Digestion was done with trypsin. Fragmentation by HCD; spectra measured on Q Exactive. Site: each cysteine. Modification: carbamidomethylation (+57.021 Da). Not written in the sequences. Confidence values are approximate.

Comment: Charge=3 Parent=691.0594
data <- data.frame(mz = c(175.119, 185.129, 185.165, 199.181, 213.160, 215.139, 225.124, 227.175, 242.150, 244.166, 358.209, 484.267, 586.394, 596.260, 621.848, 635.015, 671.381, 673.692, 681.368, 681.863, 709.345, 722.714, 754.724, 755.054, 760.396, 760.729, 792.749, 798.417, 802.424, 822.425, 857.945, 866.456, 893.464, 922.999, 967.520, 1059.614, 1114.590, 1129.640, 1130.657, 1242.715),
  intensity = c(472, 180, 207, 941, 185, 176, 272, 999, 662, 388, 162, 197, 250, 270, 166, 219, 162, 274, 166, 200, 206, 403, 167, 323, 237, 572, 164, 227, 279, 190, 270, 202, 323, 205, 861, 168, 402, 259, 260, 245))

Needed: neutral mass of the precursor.
Using (m/z − 1.00728) × 3, the mass is 2070.156 Da.

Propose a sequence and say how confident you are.
- LLIQFDVKFPENGVLNPK (confident)

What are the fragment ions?
244.17 (y(2)); 358.21 (y(3)); 967.52 (y(9)); 484.27 (y(9)(2+)); 1114.59 (y(10)); 621.85 (y(11)(2+)); 671.38 (y(12)(2+)); 802.42 (y(14)(2+)); 866.46 (y(15)(2+)); 923.00 (y(16)(2+)); 227.18 (b(2)); 857.95 (y(15)-NH3(2+)); 199.18 (a(2)); 185.17 (internal-VL-CO); 213.16 (internal-VL); 242.15 (internal-IQ)

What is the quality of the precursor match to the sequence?
The mass error is +2.4 ppm, as the calculated m/z is 691.0577.